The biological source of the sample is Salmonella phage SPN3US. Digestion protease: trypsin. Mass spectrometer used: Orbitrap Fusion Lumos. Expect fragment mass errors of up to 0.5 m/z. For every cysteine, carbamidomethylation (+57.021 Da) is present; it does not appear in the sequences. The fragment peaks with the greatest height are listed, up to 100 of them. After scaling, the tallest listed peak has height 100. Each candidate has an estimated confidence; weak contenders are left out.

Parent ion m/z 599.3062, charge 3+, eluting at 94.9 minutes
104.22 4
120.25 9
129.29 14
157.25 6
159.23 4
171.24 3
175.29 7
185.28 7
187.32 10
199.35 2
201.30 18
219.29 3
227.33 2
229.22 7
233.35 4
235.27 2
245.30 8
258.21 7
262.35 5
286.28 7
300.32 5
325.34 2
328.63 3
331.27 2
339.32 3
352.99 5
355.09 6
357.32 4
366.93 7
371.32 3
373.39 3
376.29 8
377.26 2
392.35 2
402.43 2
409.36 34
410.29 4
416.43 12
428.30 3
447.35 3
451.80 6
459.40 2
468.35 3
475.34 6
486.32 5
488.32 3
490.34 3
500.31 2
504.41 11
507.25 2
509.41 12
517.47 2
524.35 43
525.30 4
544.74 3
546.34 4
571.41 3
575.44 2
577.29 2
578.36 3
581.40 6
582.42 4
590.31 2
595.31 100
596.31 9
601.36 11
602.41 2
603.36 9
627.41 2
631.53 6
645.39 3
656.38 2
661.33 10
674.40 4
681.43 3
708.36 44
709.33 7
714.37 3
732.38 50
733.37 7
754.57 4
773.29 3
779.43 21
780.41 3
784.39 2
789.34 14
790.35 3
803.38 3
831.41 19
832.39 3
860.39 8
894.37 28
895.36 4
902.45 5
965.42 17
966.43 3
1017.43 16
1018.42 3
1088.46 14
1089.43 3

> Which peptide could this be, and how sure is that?
DIKPFMVADALADFSR
Confidence in the match: 99%

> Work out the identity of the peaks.
  120.25 Imm-F
  409.36 y3
  410.29 y3 iso1
  416.43 b7++
  507.25 y4-NH3
  509.41 b9++
  524.35 y4
  525.30 y4 iso1
  544.74 b10++
  577.29 y5-H2O
  595.31 y5
  596.31 y5 iso1
  601.36 b5 or b11++
  708.36 y6
  709.33 y6 iso1
  714.37 b6-H2O
  732.38 b6
  733.37 b6 iso1
  779.43 y7
  780.41 y7 iso1
  784.39 y14++
  831.41 b7
  832.39 b7 iso1
  894.37 y8
  895.36 y8 iso1
  902.45 b8
  965.42 y9
  966.43 y9 iso1
  1017.43 b9
  1018.42 b9 iso1
  1088.46 b10
  1089.43 b10 iso1

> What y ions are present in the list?
y3, y4, y5, y6, y7, y8, y9 and y14.

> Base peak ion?
That's y5 at m/z 595.31, in other words the last 5 residues (ADFSR), charge 1+.

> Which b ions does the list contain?
b6, b7, b8, b9 and b10.

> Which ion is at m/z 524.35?
The ion observed at m/z 524.35 is y4. It represents the last 4 residues (DFSR), charge 1+.